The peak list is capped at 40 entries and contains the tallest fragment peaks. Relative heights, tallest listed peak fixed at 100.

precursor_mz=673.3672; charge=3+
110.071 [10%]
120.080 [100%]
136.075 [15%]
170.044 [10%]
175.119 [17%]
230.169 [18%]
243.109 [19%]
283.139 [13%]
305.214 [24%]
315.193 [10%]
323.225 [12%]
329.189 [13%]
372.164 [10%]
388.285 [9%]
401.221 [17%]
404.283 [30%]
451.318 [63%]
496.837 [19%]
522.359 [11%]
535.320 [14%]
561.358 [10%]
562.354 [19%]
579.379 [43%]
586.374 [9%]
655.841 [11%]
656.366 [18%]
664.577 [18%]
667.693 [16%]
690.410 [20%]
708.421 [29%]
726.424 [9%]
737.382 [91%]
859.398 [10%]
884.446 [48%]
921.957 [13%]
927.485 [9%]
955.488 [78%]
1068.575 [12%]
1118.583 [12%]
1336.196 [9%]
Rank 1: (+304.21)-VMSDFAINQEQK(+304.21)
Estimated confidence: 0.99
PTMs: a TMTpro tag on the N-terminus and a TMTpro tag on K12
Calculated monoisotopic mass: 2017.0800 Da
Share of listed intensity explained: 66%
Cleavages seen: 9 of 11
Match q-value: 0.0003
Species: Homo sapiens
Observed mass: 2017.080 Da
Interpreted peaks:
110.071 [10%] unknown
120.080 [100%] Imm-F
136.075 [15%] unknown
170.044 [10%] unknown
175.119 [17%] unknown
230.169 [18%] unknown
243.109 [19%] internal NQ
283.139 [13%] unknown
305.214 [24%] cleaved tag
315.193 [10%] unknown
323.225 [12%] unknown
329.189 [13%] unknown
372.164 [10%] unknown
388.285 [9%] unknown
401.221 [17%] unknown
404.283 [30%] b1
451.318 [63%] y1
496.837 [19%] unknown
522.359 [11%] unknown
535.320 [14%] b2
561.358 [10%] unknown
562.354 [19%] y2-17
579.379 [43%] y2
586.374 [9%] unknown
655.841 [11%] unknown
656.366 [18%] unknown
664.577 [18%] unknown
667.693 [16%] precursor-17(3+)
690.410 [20%] y3-18
708.421 [29%] y3
726.424 [9%] unknown
737.382 [91%] b4
859.398 [10%] unknown
884.446 [48%] b5
921.957 [13%] unknown
927.485 [9%] unknown
955.488 [78%] b6
1068.575 [12%] b7
1118.583 [12%] unknown
1336.196 [9%] unknown

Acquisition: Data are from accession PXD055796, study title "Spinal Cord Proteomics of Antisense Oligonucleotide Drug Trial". Taxon: Homo sapiens. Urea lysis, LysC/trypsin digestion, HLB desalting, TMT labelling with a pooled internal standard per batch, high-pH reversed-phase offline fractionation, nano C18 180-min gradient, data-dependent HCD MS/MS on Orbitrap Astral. The sample: run type: fraction series; material: spinal cord tissue; extract: high-pH reversed-phase peptide fraction; fraction: 87. Protease for the digest: trypsin. Instrument: Orbitrap Astral; fragmentation: HCD.